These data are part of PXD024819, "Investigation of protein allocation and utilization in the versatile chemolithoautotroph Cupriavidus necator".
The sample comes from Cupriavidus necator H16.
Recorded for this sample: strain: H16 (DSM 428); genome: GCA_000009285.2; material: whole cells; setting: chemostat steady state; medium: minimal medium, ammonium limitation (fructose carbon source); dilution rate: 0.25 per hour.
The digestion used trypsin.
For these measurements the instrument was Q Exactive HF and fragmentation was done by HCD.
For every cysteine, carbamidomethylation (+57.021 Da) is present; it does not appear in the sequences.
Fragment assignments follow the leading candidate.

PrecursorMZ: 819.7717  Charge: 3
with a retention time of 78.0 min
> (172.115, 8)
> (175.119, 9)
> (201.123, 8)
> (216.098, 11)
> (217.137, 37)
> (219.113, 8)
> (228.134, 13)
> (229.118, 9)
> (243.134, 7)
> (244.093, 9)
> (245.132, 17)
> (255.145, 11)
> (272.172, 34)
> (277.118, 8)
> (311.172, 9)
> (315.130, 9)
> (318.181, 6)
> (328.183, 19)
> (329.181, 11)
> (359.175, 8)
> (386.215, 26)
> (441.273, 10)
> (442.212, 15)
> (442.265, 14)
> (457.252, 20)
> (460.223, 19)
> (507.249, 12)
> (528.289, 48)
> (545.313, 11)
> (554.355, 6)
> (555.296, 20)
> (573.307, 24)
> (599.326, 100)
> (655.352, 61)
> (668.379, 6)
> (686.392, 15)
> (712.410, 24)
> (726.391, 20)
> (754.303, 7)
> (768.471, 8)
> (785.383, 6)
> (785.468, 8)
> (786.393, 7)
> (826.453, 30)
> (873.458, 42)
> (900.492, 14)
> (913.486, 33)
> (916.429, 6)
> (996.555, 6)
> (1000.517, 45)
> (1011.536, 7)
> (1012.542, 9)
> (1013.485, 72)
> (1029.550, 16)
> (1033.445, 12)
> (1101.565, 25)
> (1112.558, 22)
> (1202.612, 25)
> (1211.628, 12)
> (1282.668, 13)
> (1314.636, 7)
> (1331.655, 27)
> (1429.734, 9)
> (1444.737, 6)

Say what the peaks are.
175.119 [y1] | 201.123 [int DL-CO] | 216.098 [int NT] | 217.137 [a2] | 228.134 [int IN] | 229.118 [int DL] | 243.134 [int IE] | 245.132 [b2] | 255.145 [y2-NH3] | 272.172 [y2] | 311.172 [int INT-H2O] | 329.181 [int INT] | 359.175 [b3] | 386.215 [y3] | 441.273 [int LIVD] | 442.212 [b4-H2O] | 442.265 [int INTL] | 457.252 [y4] | 460.223 [b4] | 528.289 [y5] | 545.313 [a5] | 555.296 [b5-H2O] | 573.307 [b5] | 599.326 [y6] | 668.379 [b6-H2O] | 686.392 [b6] | 712.410 [y7] | 826.453 [y8] | 900.492 [b8] | 913.486 [y9] | 1000.517 [y10] | 1101.565 [y11] | 1202.612 [y12] | 1314.636 [y13-NH3] | 1331.655 [y13] | 1444.737 [y14]

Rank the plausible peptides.
MINTLIVDLIETTSSNIAAANPR, 0.99

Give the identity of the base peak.
The identity of the m/z 599.326 peak is y6: the last 6 residues (AAANPR), charge 1+.